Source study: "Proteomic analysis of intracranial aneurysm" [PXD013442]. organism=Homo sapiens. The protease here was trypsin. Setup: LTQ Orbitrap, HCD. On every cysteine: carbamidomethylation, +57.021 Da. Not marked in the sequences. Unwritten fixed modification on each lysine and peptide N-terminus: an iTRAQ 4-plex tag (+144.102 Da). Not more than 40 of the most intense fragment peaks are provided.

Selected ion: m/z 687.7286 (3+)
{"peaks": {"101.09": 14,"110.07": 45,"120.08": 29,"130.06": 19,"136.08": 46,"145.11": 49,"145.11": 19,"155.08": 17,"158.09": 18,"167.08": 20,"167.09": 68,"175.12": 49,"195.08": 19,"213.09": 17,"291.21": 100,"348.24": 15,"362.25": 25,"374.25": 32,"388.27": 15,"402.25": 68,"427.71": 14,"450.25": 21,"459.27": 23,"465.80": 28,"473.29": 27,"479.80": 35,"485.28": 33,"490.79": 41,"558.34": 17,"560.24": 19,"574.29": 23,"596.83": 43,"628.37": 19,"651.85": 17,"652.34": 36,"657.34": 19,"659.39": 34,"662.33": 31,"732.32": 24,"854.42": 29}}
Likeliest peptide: TGVAVNKPAEFTVD(-18.01)AK 90%
Chemical formula: C85[13C]9H153N22[15N]3O26
Calculated monoisotopic mass: 2060.1632 Da
Intensity explained: 34%
Bonds covered: 9 of 15
From protein: Filamin-A (FLNA, P21333)
Protein's organism: Homo sapiens
Residues whose order the peaks leave open: T1-V3, V5-K7, P8-E10
Peak identities: [(120.08, "immonium F"), (291.21, "y1"), (362.25, "y2"), (374.25, "a3"), (402.25, "b3"), (459.27, "y3"), (473.29, "b4"), (479.80, "b7^2"), (558.34, "y4"), (628.37, "b10^2"), (659.39, "y5")]